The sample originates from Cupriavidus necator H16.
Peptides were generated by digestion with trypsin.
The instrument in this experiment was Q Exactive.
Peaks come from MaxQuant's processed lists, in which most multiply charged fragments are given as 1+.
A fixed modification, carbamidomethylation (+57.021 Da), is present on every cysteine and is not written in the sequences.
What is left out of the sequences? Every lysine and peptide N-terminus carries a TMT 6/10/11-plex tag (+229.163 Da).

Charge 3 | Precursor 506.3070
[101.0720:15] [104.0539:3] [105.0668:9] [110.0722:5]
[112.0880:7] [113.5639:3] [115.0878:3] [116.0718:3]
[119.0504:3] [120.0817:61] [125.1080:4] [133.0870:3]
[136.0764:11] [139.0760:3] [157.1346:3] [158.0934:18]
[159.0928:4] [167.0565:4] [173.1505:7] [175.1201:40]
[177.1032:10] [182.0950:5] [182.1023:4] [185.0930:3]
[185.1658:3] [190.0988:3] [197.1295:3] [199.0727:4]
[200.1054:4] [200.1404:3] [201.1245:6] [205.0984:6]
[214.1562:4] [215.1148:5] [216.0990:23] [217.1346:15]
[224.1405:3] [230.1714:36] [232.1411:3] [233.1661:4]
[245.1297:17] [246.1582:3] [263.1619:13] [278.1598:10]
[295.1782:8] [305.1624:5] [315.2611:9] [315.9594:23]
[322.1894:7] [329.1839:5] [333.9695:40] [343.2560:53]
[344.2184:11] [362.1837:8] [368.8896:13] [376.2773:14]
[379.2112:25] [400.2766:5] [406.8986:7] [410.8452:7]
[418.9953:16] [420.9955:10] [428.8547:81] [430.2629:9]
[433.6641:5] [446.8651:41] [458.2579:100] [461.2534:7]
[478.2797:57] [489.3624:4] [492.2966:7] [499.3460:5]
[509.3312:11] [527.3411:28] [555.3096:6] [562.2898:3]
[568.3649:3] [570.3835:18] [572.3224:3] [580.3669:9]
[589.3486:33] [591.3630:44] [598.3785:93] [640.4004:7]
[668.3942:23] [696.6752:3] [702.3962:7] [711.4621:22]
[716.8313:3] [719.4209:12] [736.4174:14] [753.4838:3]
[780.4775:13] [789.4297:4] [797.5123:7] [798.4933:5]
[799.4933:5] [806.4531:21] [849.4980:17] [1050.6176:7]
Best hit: LPSALSQIVGFR, 99%
PTMs: only the fixed ones
Elemental formula: C67[13C]4H118N17[15N]O18
Calculated monoisotopic mass: 1515.8976 Da
Mass error: +1.0 ppm
Explained intensity: 50%
Bonds covered: 10 of 11
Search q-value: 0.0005
From protein: ADP-L-glycero-D-manno-heptose-6-epimerase (hldD, Q0KDH0)
Taxon: Cupriavidus necator
Neutral mass: 1515.899 Da
Residues whose order the peaks leave open: P2-S3
Explained peaks: y1 at 175.12 | y2 at 322.19 | y3 at 379.21 | y4 at 478.28 | y5 at 591.36 | y6 at 719.42 | y7 at 806.45 | b1 at 343.26 | b3 at 527.34 | b4 at 598.38 | b5 at 711.46 | b6 at 798.49 | y1-NH3 at 158.09 | y2-NH3 at 305.16 | y3-NH3 at 362.18 | y4-NH3 at 461.25 | y6-NH3 at 702.40 | y7-NH3 at 789.43 | b3-H2O at 509.33 | b4-H2O at 580.37 | b6-H2O at 780.48 | a1 at 315.26 | a3 at 499.35 | a4 at 570.38 | int GF-CO at 177.10 | int PS at 185.09 | int LS at 201.12 | int GF at 205.10 | int SQ at 216.10 | int LSQ at 329.18 | Q immonium at 101.07 | R-NH3 immonium at 112.09 | F immonium at 120.08 | cleaved tag at 230.17 | b6 iso1 at 799.49